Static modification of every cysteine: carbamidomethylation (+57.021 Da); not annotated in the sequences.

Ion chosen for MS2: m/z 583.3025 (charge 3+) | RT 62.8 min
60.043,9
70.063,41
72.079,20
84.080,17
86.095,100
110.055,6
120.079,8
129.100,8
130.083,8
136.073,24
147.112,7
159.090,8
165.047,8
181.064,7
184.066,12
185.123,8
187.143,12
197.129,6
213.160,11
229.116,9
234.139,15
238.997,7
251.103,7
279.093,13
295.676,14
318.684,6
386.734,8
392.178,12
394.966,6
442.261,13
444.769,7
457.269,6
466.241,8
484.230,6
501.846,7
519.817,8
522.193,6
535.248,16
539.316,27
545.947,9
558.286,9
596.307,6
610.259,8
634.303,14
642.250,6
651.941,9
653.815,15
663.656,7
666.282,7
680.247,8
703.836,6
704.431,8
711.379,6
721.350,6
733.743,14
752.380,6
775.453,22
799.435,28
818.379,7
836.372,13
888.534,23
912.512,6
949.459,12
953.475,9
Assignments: 147.112 -> y1 +K, 234.139 -> y2 +S, 535.248 -> y4 +DW, 721.350 -> y6 +SV, 836.372 -> y7 +D, 949.459 -> y8 +L, 653.815 -> y11²⁺ +PPY, 442.261 -> b4, 539.316 -> b5 +P, 318.684 -> b6²⁺ +P, 799.435 -> b7 +Y, 912.512 -> b8 +L, 130.083 -> y1-NH3, 229.116 -> internal-LD, 392.178 -> internal-YLD, 60.043 -> imm(S), 70.063 -> imm(P), 72.079 -> imm(V), 84.080 -> imm(K-NH3), 86.095 -> imm(L/I), 136.073 -> imm(Y), 159.090 -> imm(W)
ID: KLAEPPYLDSVDWSK
How sure: confident
Precursor mass error: +1.6 ppm | Explained intensity: 52% | Bond coverage: 9 of 14 | Order not fixed by the main ion series: K1-E4, S10-V11, D12-W13

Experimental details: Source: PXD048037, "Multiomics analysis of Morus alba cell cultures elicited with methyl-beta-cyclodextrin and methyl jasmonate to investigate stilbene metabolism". organism=Morus alba. Conditions of this sample: material: suspension culture cells; extract: total protein, phenol extraction, tryptic digest. Protease used: trypsin. The peptide ions were fragmented by CID; the mass spectrometer was 6550 iFunnel Q-TOF LC/MS.